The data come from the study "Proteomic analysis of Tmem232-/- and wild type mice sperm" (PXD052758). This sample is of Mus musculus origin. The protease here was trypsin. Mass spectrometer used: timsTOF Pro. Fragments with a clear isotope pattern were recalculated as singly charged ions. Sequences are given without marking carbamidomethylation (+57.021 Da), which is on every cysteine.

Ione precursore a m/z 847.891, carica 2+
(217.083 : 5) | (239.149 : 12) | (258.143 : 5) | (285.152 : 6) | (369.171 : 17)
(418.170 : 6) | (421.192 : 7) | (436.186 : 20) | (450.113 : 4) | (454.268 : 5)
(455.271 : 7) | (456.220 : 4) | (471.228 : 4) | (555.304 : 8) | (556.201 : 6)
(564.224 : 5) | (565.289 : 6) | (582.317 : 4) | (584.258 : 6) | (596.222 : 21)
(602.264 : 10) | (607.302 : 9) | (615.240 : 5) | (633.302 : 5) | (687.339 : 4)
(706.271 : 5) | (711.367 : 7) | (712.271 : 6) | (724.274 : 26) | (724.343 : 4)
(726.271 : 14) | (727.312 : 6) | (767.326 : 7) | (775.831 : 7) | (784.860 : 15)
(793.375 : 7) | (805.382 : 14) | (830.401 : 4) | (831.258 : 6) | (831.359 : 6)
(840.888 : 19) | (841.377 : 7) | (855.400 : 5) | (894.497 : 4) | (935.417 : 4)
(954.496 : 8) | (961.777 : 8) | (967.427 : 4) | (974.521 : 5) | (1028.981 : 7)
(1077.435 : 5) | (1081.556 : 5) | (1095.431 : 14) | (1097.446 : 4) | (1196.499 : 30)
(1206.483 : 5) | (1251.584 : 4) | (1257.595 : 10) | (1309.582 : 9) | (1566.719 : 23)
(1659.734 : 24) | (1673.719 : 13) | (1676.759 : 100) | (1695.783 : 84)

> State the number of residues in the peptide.
Number of residues: 13.

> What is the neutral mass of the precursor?
By the relation M = (m/z − 1.00728) × 2, M is 1693.767 Da.

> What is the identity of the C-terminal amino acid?
K = lysine.

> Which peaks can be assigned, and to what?
436.186: y3 | 596.222: y4 | 724.274: y5 | 1095.431: y8 | 1196.499: y9 | 1309.582: y10 | 1566.719: y12 | 258.143: y2-H2O | 418.170: y3-H2O | 706.271: y5-H2O | 1077.435: y8-H2O | 239.149: b2-H2O | 369.171: b3-NH3 | 582.317: b5-H2O | 711.367: b6-H2O | 421.192: b7-NH3²⁺ | 954.496: b8-NH3 | 1081.556: b9-H2O | 450.113: internal-CCE

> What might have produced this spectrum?
QKELTEELQCCEK
Estimated probability: 99%
Alternative assignments: none in contention